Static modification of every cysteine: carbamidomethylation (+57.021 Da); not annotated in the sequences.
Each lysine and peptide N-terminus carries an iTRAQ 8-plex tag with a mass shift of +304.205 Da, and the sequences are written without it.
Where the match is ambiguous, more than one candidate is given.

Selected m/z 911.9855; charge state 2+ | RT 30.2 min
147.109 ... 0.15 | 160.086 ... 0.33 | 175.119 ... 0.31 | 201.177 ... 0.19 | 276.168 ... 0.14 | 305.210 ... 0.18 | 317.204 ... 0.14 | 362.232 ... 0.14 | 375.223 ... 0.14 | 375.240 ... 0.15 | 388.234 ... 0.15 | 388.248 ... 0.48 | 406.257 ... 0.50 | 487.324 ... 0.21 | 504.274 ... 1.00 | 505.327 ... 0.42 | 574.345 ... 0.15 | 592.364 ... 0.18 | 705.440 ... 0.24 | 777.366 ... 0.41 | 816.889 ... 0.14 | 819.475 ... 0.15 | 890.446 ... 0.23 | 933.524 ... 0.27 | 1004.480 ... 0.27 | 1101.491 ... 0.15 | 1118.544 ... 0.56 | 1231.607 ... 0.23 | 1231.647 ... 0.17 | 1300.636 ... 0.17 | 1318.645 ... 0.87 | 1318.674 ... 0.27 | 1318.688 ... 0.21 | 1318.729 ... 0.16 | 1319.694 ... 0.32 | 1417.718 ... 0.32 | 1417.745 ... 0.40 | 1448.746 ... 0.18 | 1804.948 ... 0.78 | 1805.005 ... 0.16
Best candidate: TVSLNNLSADEVTR
Confidence in the match: confident, 99%
Close rivals: none
Modifications: only the fixed ones
Monoisotopic mass: 1821.9739 Da
Bonds covered: 11 of 13
Neutral mass: 1821.956 Da
Explained peaks: y1 (175.119), y2 (276.168), y3 (375.240), y4 (504.274), y7 (777.366), y8 (890.446), y9 (1004.480), y10 (1118.544), y11 (1231.647), y12 (1318.674), y13 (1417.718), b1 (406.257), b2 (505.327), b3 (592.364), b4 (705.440), b5 (819.475), b6 (933.524), b10 (1319.694), b11 (1448.746), y10-NH3 (1101.491), y12-H2O (1300.636), b2-H2O (487.324), b3-H2O (574.345), whole tag (305.210)

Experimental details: Derived from Mus musculus. Experimental condition: material: cultured fibroblast cells; time: 24 h treatment; medium: DMEM with 10% fetal bovine serum; mixed in run: normal NIH-3T3 and Ras-transformed NIH-3T3 cells treated with vehicle (DMSO), geldanamycin, PU-H71 or pochoxime A. The protease used was trypsin. Source instrument: TripleTOF 5600.